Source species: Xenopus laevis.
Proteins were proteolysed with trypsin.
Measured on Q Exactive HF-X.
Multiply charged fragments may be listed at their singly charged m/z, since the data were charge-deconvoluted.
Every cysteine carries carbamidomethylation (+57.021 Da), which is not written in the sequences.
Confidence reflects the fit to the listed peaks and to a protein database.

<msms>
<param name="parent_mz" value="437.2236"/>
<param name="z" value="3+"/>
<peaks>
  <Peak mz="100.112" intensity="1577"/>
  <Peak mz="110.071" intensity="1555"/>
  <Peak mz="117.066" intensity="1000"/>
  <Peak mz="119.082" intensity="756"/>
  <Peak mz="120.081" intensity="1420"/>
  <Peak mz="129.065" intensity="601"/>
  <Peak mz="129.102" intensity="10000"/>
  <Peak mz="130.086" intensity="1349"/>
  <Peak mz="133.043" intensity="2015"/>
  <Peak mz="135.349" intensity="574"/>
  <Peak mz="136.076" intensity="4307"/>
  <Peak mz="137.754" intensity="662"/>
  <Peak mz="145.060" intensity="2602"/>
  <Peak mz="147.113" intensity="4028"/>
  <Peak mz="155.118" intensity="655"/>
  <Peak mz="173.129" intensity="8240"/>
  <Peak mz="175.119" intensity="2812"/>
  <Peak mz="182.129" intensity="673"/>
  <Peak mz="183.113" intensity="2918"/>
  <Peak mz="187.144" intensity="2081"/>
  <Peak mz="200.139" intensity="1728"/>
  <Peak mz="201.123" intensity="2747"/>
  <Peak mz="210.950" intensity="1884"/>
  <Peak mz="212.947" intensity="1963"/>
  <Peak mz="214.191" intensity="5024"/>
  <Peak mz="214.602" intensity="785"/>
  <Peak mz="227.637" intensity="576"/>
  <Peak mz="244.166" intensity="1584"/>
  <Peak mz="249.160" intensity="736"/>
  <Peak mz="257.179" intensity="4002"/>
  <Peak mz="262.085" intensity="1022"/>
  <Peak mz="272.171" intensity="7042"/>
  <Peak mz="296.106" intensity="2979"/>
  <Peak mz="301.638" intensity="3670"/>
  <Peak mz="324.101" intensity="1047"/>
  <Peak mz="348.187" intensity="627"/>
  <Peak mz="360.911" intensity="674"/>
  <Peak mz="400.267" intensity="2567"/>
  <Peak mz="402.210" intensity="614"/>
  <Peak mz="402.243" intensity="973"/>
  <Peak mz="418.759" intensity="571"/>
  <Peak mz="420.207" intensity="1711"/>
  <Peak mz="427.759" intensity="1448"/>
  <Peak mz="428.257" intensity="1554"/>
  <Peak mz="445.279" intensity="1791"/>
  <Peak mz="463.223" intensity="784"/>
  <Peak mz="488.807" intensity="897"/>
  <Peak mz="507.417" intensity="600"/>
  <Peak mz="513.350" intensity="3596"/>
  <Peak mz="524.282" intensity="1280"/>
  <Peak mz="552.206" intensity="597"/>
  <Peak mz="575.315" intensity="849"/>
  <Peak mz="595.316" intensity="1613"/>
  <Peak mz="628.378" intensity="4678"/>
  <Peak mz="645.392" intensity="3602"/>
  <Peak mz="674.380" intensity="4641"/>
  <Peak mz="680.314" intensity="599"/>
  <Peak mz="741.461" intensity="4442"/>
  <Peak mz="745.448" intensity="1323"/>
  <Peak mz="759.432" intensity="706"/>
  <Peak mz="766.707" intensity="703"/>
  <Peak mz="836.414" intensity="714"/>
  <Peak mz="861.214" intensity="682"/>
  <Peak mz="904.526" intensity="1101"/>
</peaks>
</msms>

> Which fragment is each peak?
175.119	y1
272.171	y2
400.267	y3
513.350	y4
257.179	y4 2+
628.378	y5
741.461	y6
904.526	y7
145.060	b2
117.066	a2
133.043	Imm-C(cam)
136.076	Imm-Y

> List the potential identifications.
SGTCYLDIKPR [99%]

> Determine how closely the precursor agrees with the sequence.
Error in ppm: -0.5 (calculated m/z 437.2238).

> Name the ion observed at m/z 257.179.
The ion observed at m/z 257.179 is y4 2+. It represents the last 4 residues (IKPR), charge 2+.

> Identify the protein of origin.
Fibrillin-1 (fbn1.L, A0A1L8H0J8), residues 1547 to 1557.